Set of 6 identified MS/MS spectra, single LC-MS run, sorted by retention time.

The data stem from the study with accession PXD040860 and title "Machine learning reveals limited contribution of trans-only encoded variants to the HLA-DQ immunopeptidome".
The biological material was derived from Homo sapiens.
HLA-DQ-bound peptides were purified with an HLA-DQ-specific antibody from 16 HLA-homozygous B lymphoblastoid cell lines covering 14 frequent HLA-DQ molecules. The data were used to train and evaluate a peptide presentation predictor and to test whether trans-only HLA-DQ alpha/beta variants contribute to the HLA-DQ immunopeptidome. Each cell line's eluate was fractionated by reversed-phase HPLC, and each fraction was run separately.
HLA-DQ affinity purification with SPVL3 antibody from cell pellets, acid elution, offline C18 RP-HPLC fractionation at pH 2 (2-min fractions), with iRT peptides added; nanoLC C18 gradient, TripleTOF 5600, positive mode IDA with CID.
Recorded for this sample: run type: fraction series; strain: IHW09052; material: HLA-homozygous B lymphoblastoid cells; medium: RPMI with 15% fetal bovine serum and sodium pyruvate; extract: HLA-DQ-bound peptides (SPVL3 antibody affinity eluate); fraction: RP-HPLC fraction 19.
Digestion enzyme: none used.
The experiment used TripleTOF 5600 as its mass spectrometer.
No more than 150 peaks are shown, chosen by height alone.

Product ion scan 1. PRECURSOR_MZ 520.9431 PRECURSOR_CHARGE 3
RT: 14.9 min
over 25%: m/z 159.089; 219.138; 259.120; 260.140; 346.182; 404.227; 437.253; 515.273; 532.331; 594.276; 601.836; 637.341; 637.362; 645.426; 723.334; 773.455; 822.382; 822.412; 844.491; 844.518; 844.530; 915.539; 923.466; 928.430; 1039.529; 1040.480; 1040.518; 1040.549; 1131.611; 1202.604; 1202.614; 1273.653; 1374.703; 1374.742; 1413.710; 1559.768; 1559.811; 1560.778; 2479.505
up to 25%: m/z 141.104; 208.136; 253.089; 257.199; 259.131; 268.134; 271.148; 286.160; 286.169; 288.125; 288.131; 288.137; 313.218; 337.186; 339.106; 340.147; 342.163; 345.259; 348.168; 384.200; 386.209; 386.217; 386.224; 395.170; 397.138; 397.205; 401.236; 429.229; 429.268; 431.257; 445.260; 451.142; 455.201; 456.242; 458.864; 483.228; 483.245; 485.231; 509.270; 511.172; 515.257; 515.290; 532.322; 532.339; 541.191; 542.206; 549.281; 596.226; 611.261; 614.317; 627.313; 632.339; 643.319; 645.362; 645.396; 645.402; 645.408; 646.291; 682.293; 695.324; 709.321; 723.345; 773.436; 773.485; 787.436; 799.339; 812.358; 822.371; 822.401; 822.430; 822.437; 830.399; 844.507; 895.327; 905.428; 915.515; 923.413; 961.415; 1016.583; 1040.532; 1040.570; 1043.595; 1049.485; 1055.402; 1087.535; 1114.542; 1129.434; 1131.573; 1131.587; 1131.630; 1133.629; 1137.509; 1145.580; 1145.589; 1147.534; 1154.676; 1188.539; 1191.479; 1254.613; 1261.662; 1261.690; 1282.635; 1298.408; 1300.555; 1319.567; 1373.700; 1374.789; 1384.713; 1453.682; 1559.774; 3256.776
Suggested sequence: WTAADTAAQITQRK 0.99
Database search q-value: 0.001
Measured neutral mass: 1559.807 Da
Residues whose order the peaks leave open: T11-K14
Peaks accounted for: 159.089 immonium W, 260.140 a2, 288.137 b2, 386.217 int(TQR), 515.273 precursor-NH3³⁺, 515.290 y4-NH3, 532.322 y4, 601.836 y11²⁺, 637.341 y12²⁺, 645.402 y5, 646.291 b6, 773.455 y6, 844.507 y7, 915.539 y8, 1016.583 y9, 1131.611 y10, 1374.742 y13

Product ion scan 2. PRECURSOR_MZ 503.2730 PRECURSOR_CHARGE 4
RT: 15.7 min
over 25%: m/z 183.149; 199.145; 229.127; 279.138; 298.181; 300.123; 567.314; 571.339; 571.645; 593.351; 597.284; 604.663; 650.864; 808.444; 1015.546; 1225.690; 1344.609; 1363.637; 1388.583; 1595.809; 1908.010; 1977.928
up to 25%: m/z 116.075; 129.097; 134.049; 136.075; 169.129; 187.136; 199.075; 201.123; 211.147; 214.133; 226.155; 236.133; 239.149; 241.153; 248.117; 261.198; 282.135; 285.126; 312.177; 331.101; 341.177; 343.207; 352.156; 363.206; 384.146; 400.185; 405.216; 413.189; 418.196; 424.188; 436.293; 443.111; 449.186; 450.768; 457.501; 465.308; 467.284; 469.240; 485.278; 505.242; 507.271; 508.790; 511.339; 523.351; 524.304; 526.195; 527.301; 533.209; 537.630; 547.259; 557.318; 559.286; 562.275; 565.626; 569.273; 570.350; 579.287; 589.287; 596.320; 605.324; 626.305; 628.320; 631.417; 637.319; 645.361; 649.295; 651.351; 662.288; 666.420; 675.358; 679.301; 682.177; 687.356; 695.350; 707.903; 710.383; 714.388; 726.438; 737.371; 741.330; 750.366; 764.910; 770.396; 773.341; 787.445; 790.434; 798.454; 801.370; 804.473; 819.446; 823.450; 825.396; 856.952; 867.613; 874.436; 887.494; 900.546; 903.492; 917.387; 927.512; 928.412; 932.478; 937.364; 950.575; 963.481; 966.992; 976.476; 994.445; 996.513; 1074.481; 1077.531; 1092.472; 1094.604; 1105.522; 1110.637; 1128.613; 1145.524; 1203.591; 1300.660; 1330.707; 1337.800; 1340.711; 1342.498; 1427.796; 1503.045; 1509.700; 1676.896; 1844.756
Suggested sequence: TPVPSDIDISRSCKPKPIG 0.90
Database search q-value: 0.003
From protein: C-1-tetrahydrofolate synthase, cytoplasmic (MTHFD1, P11586)
Protein's organism: Homo sapiens
Measured neutral mass: 2009.063 Da
Residues whose order the peaks leave open: T1-P2, I9-K14, P15-G19
Peaks accounted for: 298.181 b3, 363.206 y7-NH3²⁺, 436.293 int(PKPI), 571.645 y16³⁺, 579.287 b6-H2O, 593.351 y11²⁺, 597.284 b6, 604.663 y17³⁺, 626.305 b12-NH3²⁺, 650.864 y12²⁺, 710.383 b7, 750.366 b14²⁺, 764.910 y14²⁺, 808.444 y15²⁺, 825.396 b8, 856.952 y16²⁺

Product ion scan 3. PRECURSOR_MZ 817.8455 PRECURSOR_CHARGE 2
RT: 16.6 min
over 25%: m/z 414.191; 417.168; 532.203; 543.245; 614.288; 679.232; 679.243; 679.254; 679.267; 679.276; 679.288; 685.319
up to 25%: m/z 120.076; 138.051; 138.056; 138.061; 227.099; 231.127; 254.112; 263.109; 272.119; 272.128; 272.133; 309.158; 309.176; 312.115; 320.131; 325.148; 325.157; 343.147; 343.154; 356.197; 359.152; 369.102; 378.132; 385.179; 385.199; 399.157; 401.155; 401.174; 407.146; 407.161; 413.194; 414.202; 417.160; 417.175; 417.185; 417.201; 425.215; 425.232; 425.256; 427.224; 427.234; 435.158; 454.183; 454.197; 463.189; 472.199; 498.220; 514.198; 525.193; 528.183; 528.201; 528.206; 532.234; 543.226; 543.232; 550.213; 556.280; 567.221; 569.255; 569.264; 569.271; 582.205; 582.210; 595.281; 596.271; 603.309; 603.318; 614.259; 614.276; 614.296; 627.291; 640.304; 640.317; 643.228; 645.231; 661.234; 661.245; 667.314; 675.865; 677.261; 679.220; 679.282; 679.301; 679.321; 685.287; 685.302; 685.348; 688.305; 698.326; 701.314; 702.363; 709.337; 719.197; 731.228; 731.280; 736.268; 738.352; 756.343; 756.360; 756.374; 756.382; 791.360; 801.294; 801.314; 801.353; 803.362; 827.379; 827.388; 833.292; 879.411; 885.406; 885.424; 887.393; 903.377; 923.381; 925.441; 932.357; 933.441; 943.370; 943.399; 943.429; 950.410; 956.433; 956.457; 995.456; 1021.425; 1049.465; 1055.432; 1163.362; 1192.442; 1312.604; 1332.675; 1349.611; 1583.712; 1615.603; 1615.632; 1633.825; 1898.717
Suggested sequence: AEAEAAAAAAEPGFDDE 0.99
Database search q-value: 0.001
From protein: E3 ubiquitin-protein ligase RNF19B (RNF19B, Q6ZMZ0)
Protein's organism: Homo sapiens
Measured neutral mass: 1633.676 Da
Residues whose order the peaks leave open: A1-A3, F14-E17
Peaks accounted for: 254.112 b3-H2O, 272.128 b3, 378.132 int(FDD), 401.174 b4, 454.197 b5-H2O, 472.199 b5, 525.193 y4, 543.245 b6, 582.210 y5, 596.271 b7-H2O, 614.276 b7, 661.234 y6-H2O, 667.314 b8-H2O, 679.254 y6, 685.319 b8, 738.352 b9-H2O, 756.360 b9, 827.388 b10, 932.357 y9-H2O, 956.433 b11, 1021.425 y10

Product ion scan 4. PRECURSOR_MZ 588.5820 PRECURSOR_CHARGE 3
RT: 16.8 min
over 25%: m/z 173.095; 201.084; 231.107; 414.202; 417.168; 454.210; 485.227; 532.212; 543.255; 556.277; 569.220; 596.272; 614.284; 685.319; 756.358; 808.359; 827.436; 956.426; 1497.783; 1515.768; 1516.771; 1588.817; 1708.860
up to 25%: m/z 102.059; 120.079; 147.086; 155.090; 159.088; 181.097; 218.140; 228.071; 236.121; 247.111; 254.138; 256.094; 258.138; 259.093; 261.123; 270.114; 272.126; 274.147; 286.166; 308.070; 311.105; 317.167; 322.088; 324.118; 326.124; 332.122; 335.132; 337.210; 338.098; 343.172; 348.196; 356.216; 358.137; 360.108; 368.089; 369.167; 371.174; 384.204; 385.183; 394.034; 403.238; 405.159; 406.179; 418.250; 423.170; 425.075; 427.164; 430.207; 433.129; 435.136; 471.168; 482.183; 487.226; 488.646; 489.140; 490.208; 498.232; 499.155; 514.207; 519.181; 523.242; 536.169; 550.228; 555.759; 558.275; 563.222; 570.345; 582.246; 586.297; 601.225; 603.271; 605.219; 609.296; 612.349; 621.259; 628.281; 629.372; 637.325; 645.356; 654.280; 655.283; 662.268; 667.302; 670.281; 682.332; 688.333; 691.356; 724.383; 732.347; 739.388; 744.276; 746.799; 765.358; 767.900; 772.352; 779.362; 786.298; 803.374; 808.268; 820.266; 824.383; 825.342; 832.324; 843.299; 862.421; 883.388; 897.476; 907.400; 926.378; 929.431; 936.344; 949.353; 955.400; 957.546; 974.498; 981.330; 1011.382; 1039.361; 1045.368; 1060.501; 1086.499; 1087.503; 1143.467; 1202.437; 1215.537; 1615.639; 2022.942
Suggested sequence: AEAEAAAAAAEPGFDDEE 0.90
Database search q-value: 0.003
From protein: E3 ubiquitin-protein ligase RNF19B (RNF19B, Q6ZMZ0)
Protein's organism: Homo sapiens
Measured neutral mass: 1762.724 Da
Residues whose order the peaks leave open: A1-E2, E4-A7, A10-E11, P12-E18
Peaks accounted for: 120.079 immonium F, 173.095 a2, 201.084 b2, 259.093 y2-H2O, 272.126 b3, 360.108 int(DDE), 596.272 b7-H2O, 614.284 b7, 667.302 b8-H2O, 685.319 b8, 756.358 b9, 956.426 b11

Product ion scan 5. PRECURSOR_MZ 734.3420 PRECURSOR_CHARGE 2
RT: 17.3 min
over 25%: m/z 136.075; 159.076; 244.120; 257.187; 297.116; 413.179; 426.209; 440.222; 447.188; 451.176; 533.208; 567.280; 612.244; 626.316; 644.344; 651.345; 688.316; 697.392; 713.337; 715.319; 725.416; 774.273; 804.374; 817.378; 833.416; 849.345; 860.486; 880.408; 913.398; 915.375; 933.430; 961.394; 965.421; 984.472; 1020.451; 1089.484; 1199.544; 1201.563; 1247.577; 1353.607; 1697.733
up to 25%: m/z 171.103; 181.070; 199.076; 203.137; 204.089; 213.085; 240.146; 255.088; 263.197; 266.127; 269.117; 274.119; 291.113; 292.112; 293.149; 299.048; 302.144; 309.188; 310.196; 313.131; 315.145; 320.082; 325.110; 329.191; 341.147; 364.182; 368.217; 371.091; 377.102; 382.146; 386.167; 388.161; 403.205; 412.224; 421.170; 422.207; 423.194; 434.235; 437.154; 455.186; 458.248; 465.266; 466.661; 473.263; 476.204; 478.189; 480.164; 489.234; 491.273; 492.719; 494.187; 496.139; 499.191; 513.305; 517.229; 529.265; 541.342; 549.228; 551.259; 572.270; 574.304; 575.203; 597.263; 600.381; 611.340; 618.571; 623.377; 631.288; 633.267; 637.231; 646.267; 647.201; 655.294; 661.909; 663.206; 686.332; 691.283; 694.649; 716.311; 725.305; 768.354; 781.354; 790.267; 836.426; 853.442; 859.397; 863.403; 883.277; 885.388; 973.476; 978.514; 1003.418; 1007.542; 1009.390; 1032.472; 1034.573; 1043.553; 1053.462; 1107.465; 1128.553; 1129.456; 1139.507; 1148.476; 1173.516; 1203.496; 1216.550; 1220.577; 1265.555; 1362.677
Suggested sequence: APSSSSSSLESSASAL 0.85
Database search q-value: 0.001
From protein: Tumor necrosis factor receptor superfamily member 1B (TNFRSF1B, P20333)
Protein's organism: Homo sapiens
Measured neutral mass: 1466.669 Da
Residues whose order the peaks leave open: A1-S6, A13-S14, A15-L16
Peaks accounted for: 203.137 y2, 489.234 a6, 517.229 b6, 691.283 b8, 804.374 b9, 933.430 b10, 1020.451 b11, 1089.484 b12-H2O, 1107.465 b12, 1265.555 b14

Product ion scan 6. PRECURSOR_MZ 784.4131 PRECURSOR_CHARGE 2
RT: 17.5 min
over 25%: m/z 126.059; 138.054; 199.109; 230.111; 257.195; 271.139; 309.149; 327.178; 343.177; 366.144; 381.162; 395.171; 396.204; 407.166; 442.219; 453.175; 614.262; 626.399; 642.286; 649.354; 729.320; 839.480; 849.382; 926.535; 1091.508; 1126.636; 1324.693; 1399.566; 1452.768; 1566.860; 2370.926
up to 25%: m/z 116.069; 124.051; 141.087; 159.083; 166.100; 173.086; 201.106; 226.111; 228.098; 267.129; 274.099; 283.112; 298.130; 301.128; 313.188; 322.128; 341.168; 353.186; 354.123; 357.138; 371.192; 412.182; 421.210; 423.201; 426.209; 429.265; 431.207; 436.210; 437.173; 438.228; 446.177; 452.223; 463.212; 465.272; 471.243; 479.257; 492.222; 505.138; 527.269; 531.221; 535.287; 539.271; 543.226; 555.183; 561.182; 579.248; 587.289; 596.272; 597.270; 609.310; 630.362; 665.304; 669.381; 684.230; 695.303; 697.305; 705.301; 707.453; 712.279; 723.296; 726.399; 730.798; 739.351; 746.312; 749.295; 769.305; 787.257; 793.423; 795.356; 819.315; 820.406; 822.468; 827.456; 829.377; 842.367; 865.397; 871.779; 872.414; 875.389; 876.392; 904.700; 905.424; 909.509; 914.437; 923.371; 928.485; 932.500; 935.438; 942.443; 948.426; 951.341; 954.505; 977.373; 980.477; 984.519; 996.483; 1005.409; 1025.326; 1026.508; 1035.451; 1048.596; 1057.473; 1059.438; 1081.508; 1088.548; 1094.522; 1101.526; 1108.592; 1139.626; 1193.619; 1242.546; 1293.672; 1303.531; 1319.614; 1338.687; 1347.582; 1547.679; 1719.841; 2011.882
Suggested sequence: GVIKEVNVSPCPTQP 0.85
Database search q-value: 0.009
From protein: NPC intracellular cholesterol transporter 2 (NPC2, P61916)
Protein's organism: Homo sapiens
Measured neutral mass: 1566.812 Da
Residues whose order the peaks leave open: G1-V6, N7-V8, P10-T13
Peaks accounted for: 116.069 y1, 626.399 b6, 642.286 y6, 729.320 y7, 822.468 b8-NH3, 909.509 b9-NH3, 926.535 b9, 942.443 y9, 1108.592 b11-H2O, 1324.693 b13, 1452.768 b14